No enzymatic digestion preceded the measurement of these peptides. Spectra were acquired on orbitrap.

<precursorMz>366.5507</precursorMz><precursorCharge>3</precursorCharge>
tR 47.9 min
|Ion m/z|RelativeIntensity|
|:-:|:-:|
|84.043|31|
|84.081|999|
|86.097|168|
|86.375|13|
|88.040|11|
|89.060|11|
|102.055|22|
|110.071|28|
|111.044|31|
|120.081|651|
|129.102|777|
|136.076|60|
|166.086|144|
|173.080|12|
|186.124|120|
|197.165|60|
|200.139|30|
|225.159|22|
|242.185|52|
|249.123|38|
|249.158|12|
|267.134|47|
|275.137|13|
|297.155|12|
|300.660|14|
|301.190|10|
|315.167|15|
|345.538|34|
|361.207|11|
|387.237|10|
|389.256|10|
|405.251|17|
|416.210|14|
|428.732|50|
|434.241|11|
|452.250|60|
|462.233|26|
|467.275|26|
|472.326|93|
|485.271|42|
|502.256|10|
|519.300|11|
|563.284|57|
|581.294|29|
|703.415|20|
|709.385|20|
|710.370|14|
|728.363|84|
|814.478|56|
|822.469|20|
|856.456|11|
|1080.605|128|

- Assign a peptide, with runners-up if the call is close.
  KLKFEGKTF
Confidence: 0.99

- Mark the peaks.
  immonium E-18 (84.043), immonium K-17 (84.081), immonium L/I (86.097), immonium E (102.055), immonium F (120.081), y1 (166.086), b2-17 (225.159), b2 (242.185), y2-18 (249.123), y2 (267.134), internal EGK-18 (297.155), internal EGK (315.167), internal LKF (389.256), y7^2+ (428.732), y4-18 (434.241), y4 (452.250), internal KFEG (462.233), y8^2+ (485.271), y5-18 (563.284), y5 (581.294), b6 (703.415), y6 (728.363), b7-17 (814.478), y7 (856.456)

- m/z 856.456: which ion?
  mz=856.456; ion=y7; description=the last 7 residues (KFEGKTF), charge 1+